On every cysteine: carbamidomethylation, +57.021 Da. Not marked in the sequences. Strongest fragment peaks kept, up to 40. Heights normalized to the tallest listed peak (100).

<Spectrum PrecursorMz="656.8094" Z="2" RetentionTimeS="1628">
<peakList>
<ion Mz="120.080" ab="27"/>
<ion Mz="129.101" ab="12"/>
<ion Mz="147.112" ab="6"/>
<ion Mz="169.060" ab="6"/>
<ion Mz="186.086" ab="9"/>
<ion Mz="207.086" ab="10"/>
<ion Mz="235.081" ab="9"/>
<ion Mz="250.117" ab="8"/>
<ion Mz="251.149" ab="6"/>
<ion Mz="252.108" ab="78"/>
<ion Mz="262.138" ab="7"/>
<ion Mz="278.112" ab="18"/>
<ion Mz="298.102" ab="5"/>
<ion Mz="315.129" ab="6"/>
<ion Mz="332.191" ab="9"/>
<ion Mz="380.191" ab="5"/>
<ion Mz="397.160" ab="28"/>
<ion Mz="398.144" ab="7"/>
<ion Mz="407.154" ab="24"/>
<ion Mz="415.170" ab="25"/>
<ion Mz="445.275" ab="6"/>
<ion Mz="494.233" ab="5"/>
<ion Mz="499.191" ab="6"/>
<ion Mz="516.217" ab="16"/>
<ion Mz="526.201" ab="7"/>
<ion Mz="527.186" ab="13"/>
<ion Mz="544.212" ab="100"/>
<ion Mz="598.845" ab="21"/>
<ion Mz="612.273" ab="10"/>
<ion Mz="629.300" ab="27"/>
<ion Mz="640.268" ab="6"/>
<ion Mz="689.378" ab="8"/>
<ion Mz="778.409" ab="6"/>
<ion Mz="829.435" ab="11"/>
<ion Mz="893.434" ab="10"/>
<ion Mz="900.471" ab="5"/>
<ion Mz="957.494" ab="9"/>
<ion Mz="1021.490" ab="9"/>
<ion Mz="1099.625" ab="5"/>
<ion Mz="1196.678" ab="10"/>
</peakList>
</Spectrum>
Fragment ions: 120.08 immonium F | 129.10 y1-H2O | 147.11 y1 | 332.19 y3 | 445.28 y4 | 689.38 y6 | 829.44 y8-CH4SO | 893.43 y8 | 900.47 y9-CH4SO | 957.49 y10-CH4SO | 1021.49 y10
Ranked matches:
1) SGFGAGM[+15.9949]TE[+14.0157]LGQK: 0.40
2) anything else: 0.60

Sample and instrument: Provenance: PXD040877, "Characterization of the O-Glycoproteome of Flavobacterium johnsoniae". The sample under study is from Flavobacterium johnsoniae UW101. Sample conditions: strain: UW101; material: soluble fraction; extract: SDS-PAGE gel bands, trypsin digest. Proteolytic enzyme: trypsin. Source instrument: Orbitrap Fusion Lumos.